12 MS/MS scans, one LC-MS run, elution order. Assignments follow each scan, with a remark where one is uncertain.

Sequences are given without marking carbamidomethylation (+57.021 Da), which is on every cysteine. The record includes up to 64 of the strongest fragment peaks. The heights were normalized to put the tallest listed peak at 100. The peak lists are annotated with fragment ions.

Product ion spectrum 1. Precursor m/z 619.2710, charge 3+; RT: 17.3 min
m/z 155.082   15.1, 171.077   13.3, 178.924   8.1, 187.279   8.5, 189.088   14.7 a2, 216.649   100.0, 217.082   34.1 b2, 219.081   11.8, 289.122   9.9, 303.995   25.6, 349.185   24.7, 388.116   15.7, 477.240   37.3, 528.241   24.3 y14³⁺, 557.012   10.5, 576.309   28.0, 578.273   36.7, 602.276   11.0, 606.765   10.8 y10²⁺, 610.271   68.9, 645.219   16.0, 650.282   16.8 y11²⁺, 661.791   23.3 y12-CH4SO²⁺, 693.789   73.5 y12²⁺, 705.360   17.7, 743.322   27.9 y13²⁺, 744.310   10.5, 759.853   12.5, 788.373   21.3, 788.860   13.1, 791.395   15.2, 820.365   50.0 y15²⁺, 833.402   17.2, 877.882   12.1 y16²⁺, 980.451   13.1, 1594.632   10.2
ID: TDGPVSSEM(ox)ESSRNESK [0.90]
Theoretical neutral mass: 1854.7902 Da
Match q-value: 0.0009
Probable second peptide in the scan: QEM(ox)QEVQSSR, charge 2, m/z 619.28; its peaks: 349.185: y3; 477.240: y4; 576.309: y5; 980.451: y8

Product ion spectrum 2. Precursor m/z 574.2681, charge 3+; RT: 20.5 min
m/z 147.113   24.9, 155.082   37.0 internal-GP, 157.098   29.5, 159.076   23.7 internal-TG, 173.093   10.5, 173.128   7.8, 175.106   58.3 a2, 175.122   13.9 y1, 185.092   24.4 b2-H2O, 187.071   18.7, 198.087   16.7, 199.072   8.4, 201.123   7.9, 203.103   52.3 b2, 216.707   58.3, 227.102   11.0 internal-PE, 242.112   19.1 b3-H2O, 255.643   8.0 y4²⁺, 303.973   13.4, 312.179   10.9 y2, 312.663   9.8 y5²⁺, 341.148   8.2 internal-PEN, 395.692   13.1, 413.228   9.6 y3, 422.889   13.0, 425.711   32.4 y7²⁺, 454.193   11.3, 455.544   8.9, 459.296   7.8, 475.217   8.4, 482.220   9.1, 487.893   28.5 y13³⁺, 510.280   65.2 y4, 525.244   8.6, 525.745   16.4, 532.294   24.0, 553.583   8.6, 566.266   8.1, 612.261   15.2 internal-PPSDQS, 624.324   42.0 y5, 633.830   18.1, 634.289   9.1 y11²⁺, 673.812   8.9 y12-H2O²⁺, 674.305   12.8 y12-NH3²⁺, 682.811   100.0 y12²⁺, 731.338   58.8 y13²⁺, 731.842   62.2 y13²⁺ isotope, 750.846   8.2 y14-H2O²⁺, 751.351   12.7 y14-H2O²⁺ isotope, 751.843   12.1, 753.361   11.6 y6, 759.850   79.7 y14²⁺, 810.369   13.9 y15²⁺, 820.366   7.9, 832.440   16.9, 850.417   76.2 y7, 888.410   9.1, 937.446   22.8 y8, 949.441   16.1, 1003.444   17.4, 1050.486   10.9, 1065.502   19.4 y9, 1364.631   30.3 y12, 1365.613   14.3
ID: TTGPPSDQSPENPTHR [0.99]
Theoretical neutral mass: 1719.7812 Da
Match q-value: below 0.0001
Organism: Bos taurus

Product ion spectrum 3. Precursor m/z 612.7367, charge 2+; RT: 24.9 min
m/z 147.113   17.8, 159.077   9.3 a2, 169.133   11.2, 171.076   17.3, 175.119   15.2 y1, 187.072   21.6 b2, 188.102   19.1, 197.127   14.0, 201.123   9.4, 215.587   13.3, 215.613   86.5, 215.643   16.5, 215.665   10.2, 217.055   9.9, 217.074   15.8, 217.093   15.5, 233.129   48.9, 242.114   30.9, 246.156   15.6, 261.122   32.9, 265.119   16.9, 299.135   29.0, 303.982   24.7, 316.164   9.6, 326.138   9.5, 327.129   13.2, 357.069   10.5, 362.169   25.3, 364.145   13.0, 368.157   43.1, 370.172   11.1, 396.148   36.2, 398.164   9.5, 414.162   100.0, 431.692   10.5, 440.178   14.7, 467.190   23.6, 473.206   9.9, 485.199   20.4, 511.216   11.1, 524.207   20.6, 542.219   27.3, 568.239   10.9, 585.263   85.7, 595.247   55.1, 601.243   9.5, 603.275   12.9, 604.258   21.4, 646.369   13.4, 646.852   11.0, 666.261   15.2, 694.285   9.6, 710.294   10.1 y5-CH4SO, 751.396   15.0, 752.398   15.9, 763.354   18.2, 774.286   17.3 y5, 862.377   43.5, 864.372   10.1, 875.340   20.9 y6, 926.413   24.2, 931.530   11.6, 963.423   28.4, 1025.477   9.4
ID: GEYTM(ox)EYCR [0.90]
Theoretical neutral mass: 1223.4587 Da
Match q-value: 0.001
Organism: Bos taurus

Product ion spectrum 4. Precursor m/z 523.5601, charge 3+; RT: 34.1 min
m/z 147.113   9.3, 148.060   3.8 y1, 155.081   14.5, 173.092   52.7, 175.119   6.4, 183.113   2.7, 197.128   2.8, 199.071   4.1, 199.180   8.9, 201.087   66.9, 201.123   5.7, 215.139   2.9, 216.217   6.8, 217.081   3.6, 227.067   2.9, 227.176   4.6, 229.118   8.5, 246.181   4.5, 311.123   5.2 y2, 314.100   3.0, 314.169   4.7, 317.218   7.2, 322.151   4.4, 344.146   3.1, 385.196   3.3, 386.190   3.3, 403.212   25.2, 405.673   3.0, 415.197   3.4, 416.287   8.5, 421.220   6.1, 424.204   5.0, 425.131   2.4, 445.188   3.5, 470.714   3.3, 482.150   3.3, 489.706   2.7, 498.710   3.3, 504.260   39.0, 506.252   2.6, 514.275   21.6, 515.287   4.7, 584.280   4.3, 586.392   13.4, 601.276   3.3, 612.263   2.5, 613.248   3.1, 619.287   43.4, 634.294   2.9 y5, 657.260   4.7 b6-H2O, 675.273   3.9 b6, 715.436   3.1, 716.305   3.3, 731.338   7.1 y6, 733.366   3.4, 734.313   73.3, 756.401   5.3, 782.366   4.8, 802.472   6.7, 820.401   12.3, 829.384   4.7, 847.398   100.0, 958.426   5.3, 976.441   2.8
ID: YDGHTTYPSHVYE [0.90]
Theoretical neutral mass: 1567.6579 Da
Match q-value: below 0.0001
Organism: Bos taurus
Probable second peptide in the scan: AELDDTPMR, charge 2, m/z 524.24; its peaks: 175.119: y1; 201.087: b2; 314.169: b3; 403.212: y3; 504.260: y4; 619.287: y5; 734.313: y6; 847.398: y7; 976.441: y8

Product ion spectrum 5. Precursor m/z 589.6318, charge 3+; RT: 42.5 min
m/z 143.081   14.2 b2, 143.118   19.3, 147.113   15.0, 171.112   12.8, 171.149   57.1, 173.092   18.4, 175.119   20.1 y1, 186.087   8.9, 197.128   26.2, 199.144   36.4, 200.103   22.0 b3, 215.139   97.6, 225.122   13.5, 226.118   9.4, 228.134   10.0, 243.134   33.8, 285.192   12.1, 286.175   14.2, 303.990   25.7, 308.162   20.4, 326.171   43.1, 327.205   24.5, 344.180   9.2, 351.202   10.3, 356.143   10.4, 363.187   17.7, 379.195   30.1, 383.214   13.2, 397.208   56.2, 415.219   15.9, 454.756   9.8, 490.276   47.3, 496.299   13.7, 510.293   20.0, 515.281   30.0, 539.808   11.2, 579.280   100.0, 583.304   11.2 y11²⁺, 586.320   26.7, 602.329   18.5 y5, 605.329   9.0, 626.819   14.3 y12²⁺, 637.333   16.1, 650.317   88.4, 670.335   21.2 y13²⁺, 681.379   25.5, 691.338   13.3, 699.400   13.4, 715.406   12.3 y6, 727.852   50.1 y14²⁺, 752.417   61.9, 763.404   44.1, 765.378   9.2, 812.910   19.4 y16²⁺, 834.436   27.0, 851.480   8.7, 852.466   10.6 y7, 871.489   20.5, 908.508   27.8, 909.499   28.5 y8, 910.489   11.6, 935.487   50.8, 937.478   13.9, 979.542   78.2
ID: AAGLDSSGAQGHLGELQR [0.90]
Theoretical neutral mass: 1765.8707 Da
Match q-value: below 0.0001
Organism: Bos taurus
Probable second peptide in the scan: EITALAPSTM(ox)K, charge 2, m/z 589.31; its peaks: 147.113: y1; 243.134: b2; 344.180: b3; 415.219: b4; 579.280: y5; 650.317: y6; 763.404: y7; 834.436: y8; 935.487: y9

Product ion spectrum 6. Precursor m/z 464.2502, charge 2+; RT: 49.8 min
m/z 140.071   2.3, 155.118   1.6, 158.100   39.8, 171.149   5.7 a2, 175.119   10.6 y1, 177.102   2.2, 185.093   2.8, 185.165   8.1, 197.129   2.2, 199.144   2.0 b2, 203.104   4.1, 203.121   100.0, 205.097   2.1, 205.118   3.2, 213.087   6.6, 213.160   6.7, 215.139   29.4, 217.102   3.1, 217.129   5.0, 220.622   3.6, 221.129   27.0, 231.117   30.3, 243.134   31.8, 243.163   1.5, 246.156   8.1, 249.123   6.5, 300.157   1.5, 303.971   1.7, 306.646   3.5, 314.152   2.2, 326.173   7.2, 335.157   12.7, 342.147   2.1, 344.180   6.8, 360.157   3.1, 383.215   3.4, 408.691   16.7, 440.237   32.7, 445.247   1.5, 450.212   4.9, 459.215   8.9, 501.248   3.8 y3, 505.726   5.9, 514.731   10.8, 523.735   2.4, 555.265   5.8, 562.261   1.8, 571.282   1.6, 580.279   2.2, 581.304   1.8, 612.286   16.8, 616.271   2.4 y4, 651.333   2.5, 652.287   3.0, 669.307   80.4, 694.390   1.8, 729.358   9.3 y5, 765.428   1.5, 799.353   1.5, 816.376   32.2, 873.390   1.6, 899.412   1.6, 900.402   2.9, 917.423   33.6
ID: VVLDYYR [0.90]
Theoretical neutral mass: 926.4862 Da
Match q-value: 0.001
Organism: Bos taurus
Probable second peptide in the scan: MVLETFGGDGHAR, charge 3, m/z 463.89; its peaks: 231.117: b2; 246.156: y2; 383.215: y3; 440.237: y4; 555.265: y5; 612.286: y6; 669.307: y7; 816.376: y8; 917.423: y9

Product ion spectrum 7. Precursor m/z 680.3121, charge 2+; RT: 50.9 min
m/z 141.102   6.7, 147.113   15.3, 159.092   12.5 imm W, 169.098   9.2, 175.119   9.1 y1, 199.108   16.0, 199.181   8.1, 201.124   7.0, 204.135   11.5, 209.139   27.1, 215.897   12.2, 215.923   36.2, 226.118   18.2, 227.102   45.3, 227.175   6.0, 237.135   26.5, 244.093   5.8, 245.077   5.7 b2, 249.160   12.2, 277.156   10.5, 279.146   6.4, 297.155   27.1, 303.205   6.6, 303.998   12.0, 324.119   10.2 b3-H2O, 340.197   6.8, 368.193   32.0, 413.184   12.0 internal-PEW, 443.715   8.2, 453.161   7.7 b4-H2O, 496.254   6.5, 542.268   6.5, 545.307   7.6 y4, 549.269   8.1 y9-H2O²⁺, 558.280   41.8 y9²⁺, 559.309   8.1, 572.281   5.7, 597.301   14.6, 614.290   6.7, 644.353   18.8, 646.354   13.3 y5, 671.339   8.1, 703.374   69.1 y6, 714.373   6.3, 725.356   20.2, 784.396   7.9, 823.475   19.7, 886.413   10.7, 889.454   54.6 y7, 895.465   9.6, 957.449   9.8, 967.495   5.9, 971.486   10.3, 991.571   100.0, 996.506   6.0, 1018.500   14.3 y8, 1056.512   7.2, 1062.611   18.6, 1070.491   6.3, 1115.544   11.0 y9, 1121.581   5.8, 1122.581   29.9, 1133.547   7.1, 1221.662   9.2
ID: EDPEWGTLQER [0.99]
Theoretical neutral mass: 1358.6103 Da
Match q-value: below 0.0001
Organism: Bos taurus
Probable second peptide in the scan: LYHQLEQETGIQTGYTR, charge 3, m/z 679.67; its peaks: 277.156: b2; 496.254: y4; 597.301: y5; 725.356: y6; 784.396: b6; 895.465: y8; 996.506: y9

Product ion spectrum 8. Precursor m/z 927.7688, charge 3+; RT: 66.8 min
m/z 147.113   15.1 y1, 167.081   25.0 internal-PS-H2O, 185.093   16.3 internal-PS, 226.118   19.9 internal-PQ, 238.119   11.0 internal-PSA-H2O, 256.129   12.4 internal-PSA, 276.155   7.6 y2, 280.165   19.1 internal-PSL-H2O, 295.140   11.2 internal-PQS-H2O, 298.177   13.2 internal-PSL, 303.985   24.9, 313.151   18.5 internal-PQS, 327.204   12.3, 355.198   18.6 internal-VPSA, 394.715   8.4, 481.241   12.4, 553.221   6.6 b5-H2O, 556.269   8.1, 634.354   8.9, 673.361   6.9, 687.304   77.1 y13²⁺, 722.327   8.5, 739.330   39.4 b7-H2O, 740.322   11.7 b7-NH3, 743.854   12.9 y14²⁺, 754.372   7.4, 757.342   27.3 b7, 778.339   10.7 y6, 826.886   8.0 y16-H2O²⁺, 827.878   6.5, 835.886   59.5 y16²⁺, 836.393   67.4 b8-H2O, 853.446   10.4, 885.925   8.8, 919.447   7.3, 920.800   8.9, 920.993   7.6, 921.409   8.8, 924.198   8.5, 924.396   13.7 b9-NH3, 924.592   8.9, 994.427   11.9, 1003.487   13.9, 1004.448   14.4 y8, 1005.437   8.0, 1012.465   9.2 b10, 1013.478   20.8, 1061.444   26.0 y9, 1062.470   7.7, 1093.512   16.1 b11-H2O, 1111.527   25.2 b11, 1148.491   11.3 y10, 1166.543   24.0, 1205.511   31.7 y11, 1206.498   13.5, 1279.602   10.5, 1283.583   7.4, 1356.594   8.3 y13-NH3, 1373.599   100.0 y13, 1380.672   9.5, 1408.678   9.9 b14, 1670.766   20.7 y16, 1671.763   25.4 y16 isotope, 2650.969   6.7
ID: EEPQSSVPSAVPSLPAGSGPENCDLEK [0.90]
Theoretical neutral mass: 2780.2811 Da
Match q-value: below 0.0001
Organism: Bos taurus

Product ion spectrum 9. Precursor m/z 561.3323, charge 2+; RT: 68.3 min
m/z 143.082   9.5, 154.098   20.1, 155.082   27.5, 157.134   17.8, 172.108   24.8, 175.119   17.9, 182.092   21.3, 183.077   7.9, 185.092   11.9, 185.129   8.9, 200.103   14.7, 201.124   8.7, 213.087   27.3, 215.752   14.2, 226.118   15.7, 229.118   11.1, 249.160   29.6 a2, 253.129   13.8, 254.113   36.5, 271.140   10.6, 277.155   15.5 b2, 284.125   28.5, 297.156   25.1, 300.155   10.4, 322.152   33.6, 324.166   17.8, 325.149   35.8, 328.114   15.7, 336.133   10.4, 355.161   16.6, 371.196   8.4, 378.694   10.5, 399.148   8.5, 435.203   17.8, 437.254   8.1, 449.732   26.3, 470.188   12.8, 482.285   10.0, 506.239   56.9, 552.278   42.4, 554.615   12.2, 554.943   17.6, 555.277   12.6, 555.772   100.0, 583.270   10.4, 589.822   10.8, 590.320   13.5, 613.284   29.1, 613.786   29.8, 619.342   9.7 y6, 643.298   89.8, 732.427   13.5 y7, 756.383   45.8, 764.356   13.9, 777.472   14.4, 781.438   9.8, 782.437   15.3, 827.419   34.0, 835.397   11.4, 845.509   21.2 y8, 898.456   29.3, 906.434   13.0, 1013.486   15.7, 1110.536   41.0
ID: YLLISNTGIK [0.90]
Theoretical neutral mass: 1120.6492 Da
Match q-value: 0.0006
Organism: Bos taurus

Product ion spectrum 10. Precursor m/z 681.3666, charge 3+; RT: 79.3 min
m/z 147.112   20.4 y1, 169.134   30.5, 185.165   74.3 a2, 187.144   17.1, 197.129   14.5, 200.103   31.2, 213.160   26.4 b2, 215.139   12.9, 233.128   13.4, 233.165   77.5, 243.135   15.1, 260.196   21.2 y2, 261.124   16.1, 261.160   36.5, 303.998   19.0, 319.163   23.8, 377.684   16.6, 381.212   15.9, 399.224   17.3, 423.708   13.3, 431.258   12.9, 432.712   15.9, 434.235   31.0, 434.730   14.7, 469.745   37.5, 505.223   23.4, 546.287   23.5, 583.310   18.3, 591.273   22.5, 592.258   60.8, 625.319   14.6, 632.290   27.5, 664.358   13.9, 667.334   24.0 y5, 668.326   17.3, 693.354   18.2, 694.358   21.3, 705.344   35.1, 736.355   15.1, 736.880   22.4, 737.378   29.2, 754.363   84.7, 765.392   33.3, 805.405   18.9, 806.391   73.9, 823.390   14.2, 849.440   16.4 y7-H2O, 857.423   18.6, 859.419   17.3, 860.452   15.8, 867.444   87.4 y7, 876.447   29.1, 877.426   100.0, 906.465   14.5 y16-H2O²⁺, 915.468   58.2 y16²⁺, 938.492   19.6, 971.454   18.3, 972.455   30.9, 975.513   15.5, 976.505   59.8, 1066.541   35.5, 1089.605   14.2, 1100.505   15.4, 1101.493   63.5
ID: VLPLAHSQETVSLYEDLK [0.85]
Theoretical neutral mass: 2041.0732 Da
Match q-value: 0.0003
Organism: Bos taurus

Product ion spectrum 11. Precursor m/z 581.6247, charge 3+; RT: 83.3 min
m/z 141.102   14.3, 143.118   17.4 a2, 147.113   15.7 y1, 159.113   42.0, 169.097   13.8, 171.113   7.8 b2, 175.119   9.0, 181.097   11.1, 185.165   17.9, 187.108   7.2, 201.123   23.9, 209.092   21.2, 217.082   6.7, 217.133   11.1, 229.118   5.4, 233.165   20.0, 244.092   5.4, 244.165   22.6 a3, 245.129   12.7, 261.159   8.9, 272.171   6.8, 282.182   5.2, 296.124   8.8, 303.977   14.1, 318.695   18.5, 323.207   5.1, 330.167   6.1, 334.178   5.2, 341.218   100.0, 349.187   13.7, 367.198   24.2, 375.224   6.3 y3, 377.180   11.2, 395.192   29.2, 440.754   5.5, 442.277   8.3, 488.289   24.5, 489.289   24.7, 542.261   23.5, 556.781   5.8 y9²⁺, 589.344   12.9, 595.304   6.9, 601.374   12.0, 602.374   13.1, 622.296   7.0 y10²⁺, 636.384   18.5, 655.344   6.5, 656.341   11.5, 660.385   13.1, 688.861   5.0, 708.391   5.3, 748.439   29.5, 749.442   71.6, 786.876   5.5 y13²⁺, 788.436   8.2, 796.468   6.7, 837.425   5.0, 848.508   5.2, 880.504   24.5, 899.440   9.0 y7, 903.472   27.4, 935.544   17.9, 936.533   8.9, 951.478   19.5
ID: GLTDLMNVCQHVLDK [0.90]
Theoretical neutral mass: 1741.8491 Da
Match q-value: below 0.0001
Probable second peptide in the scan: LFDQAFGLPR, charge 2, m/z 582.31; its peaks: 175.119: y1; 261.159: b2; 272.171: y2; 442.277: y4; 589.344: y5; 660.385: y6; 788.436: y7; 903.472: y8

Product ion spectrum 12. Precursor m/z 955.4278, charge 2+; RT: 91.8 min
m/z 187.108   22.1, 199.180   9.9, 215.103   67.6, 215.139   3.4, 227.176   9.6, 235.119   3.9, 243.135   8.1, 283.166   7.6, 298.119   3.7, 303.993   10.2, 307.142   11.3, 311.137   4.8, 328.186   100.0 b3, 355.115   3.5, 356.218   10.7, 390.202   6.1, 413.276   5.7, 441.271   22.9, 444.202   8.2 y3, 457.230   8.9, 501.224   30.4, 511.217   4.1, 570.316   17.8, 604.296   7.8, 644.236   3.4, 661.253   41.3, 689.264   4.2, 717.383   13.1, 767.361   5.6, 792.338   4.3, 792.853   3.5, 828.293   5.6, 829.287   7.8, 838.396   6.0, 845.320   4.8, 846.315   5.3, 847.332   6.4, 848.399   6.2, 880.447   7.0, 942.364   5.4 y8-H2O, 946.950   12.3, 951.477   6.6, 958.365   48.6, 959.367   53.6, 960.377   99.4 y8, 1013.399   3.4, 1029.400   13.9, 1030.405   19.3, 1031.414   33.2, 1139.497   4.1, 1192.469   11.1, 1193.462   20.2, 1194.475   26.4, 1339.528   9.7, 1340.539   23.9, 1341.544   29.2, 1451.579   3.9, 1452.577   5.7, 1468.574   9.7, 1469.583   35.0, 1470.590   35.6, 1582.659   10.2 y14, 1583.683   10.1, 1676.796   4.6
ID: VLDHAM(ox)IGPEGTDNCHK [0.60]

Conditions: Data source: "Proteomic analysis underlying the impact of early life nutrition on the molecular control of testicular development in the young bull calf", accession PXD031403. The sample material stems from Bos taurus. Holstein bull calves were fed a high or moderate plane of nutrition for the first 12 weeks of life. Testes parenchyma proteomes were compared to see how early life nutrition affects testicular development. The sample: material: testes parenchyma. Protein cleavage by trypsin. Spectra were acquired by HCD fragmentation; the instrument was Q Exactive.